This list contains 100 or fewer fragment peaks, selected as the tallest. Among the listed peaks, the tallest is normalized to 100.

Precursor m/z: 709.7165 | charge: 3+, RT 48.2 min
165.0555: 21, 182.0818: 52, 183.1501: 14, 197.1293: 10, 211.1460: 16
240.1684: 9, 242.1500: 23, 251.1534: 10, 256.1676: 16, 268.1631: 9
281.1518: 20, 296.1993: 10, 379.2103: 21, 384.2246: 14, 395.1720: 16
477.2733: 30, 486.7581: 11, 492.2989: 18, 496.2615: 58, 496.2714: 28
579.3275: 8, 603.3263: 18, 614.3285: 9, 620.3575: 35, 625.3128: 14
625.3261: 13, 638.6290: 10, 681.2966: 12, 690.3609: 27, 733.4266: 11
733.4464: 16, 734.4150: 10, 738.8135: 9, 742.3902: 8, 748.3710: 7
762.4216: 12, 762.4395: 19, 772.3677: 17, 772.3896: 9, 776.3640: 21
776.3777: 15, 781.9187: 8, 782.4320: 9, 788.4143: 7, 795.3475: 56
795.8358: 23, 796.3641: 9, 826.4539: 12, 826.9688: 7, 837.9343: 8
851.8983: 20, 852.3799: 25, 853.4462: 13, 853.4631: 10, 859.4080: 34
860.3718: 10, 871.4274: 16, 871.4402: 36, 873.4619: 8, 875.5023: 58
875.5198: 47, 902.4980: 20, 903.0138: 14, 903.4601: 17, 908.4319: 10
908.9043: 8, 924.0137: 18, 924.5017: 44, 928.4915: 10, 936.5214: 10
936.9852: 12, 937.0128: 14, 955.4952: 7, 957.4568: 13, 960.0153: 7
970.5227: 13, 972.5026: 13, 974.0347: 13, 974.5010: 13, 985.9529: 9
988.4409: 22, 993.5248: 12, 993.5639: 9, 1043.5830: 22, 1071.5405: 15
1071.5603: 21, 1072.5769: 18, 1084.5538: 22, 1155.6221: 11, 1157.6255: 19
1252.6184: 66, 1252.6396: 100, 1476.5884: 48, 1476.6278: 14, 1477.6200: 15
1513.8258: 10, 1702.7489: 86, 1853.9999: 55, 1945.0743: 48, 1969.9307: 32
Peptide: AAIQLQHLPANVEQHPVVY
Conf.: confident
Modifications: none
Formula: C97H151N27O27
Calculated mass: 2126.1273 Da
Precursor mass error: +0.2 ppm
Bonds covered: 12 of 18
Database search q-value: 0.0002
Explained peaks: 1252.6396 y(11)+; 875.5023 b(8)+; 1853.9999 y(16)-H2O+; 182.0818 y(1)+; 620.3575 b(12)-NH3++; 477.2733 y(4)+; 1043.5830 b(10)+; 1084.5538 y(9)+; 379.2103 internal LQH; 281.1518 y(2)+; 1157.6255 b(11)+; 924.0137 b(17)++; 395.1720 internal EQH; 871.4274 y(7)+; 256.1676 b(3)+; 384.2246 b(4)+; 762.4216 b(7)+; 1513.8258 b(14)+; 296.1993 internal PVV; 614.3285 y(5)+; 742.3902 y(6)+; 579.3275 b(11)++
Looks chimeric with: SAGPILIDDEEESFEPSHR (3+), giving 496.2615 y(4)+; 859.4080 y(7)+; 1476.5884 y(12)+; 1969.9307 y(17)+

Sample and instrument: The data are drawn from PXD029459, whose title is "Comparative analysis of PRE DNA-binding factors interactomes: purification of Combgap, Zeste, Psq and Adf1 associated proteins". Taxon: Drosophila melanogaster. Cleavage enzyme: trypsin. Spectra were acquired on Orbitrap Fusion Lumos.